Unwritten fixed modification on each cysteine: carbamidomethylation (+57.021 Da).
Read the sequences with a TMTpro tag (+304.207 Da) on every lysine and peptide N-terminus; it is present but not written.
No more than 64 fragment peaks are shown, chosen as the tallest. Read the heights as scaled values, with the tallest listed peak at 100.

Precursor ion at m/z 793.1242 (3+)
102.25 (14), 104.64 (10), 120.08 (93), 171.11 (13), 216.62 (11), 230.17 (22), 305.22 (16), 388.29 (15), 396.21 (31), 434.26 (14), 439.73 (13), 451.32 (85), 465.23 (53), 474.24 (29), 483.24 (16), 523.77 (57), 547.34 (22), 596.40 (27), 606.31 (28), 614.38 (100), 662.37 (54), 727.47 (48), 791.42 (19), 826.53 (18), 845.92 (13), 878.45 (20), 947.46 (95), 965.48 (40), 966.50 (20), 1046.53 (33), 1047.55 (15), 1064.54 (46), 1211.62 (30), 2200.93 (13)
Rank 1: ELDESSVFVLGAVLYK
Confidence: 0.99
PTMs: only the fixed ones
Monoisotopic mass: 2376.3438 Da
Error: +2.9 ppm
Labelled peaks:
| m/z | ion |
|---|---|
| 120.08 | Imm-F |
| 171.11 | int. LG |
| 305.22 | cleaved tag |
| 434.26 | b1 |
| 451.32 | y1 |
| 547.34 | b2 |
| 614.38 | y2 |
| 662.37 | b3 |
| 727.47 | y3 |
| 791.42 | b4 |
| 826.53 | y4 |
| 878.45 | b5 |
| 947.46 | b6-H2O |
| 965.48 | b6 |
| 1046.53 | b7-H2O |
| 1064.54 | b7 |
| 1211.62 | b8 |

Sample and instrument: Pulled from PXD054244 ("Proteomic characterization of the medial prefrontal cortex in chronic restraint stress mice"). Species sampled: Mus musculus. Experimental condition: material: medial prefrontal cortex. The protein sample was treated with trypsin for digestion. Instrument = Orbitrap Fusion Lumos.